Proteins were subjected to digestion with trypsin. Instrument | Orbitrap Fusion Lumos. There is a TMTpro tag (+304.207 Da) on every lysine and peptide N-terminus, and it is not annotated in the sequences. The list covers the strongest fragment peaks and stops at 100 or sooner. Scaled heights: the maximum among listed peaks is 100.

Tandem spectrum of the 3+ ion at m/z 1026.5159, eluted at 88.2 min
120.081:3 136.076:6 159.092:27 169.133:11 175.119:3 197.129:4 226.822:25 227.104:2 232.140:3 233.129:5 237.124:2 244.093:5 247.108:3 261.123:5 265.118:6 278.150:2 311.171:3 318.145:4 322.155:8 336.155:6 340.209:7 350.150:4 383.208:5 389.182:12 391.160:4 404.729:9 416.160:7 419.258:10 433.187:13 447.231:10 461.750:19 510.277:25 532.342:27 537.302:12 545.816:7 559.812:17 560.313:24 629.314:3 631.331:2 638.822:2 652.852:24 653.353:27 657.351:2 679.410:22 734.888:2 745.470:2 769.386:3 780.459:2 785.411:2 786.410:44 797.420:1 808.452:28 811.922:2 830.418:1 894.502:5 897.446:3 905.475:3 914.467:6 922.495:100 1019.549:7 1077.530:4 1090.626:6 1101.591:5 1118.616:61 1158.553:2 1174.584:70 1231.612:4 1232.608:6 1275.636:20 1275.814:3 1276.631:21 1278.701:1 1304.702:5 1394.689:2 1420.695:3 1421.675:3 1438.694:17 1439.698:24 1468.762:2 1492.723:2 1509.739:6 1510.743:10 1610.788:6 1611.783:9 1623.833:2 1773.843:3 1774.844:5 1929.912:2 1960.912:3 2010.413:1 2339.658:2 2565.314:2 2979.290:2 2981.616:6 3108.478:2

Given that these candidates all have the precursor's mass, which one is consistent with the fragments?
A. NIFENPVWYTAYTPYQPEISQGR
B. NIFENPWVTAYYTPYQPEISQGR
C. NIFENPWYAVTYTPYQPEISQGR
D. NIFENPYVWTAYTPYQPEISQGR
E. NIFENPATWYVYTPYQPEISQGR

The answer is A. Per candidate, the matched b and y ions number 21 for A, 18 for B, 16 for C, 18 for D and 17 for E.

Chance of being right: 99%
Fragment ions: 175.119 y1 +R, 232.140 y2 +G, 447.231 y4 +SQ, 560.313 y5 +I, 786.410 y7 +PE, 914.467 y8 +Q, 1077.530 y9 +Y, 1174.584 y10 +P, 1275.636 y11 +T, 1438.694 y12 +Y, 1509.739 y13 +A, 1610.788 y14 +T, 1773.843 y15 +Y, 419.258 b1 +N, 532.342 b2 +I, 679.410 b3 +F, 808.452 b4 +E, 922.495 b5 +N, 1019.549 b6 +P, 1118.616 b7 +V, 1304.702 b8 +W, 769.386 y7-NH3, 897.446 y8-NH3, 629.314 y11-H2O++, 1420.695 y12-H2O, 1421.675 y12-NH3, 905.475 b5-NH3, 1101.591 b7-NH3, 780.459 a4, 894.502 a5, 1090.626 a7, 169.133 int. PV-CO, 197.129 int. PV, 227.104 int. PE, 233.129 int. PY-CO, 237.124 int. YT-CO, 244.093 int. EN, 247.108 int. YT-H2O, 261.123 int. PY, 265.118 int. YT, 311.171 int. NPV, 318.145 int. YTA-H2O, 322.155 int. WY-CO, 336.155 int. YTA, 350.150 int. WY, 383.208 int. PVW, 389.182 int. PYQ, 391.160 int. FEN, 120.081 Imm-F, 136.076 Imm-Y, 159.092 Imm-W, 1276.631 y11 iso1, 1439.698 y12 iso1, 1510.743 y13 iso1, 1611.783 y14 iso1, 1774.844 y15 iso1